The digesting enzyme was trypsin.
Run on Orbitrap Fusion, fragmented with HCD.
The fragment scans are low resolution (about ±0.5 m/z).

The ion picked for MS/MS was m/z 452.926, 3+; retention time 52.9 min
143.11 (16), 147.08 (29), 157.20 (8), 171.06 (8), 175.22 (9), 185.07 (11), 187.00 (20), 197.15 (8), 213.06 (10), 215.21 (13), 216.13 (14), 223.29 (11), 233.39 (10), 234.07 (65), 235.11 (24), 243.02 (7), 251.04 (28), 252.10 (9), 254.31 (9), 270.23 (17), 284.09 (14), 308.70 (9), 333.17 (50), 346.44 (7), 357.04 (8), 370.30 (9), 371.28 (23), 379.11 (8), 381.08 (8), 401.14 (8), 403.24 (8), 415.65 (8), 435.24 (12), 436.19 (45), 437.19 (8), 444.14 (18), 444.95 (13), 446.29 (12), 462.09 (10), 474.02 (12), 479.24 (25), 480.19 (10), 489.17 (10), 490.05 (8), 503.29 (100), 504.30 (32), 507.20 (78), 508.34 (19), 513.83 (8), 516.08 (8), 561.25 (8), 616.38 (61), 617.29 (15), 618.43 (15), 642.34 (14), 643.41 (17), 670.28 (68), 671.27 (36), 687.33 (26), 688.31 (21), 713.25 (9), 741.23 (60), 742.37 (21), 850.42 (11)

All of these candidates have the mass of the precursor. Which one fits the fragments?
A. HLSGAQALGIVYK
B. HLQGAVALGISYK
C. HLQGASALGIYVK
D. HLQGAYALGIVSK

D
The number of matched b and y ions is 6 for A, 9 for B, 10 for C and 20 for D.

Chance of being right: 99%
Peaks accounted for:
503.29 → y5
507.20 → b5
670.28 → b6
234.07 → y2
616.38 → y6
741.23 → b7
333.17 → y3
436.19 → b4
671.27 → b6 iso1
504.30 → y5 iso1
147.08 → y1
251.04 → b2
687.33 → y7
479.24 → a5
371.28 → b7++
742.37 → b7 iso1
508.34 → b5 iso1
617.29 → y6 iso1
216.13 → y2-H2O
446.29 → y4
850.42 → y8
489.17 → b5-H2O
254.31 → b5++
308.70 → y6++
437.19 → b4 iso1
379.11 → b3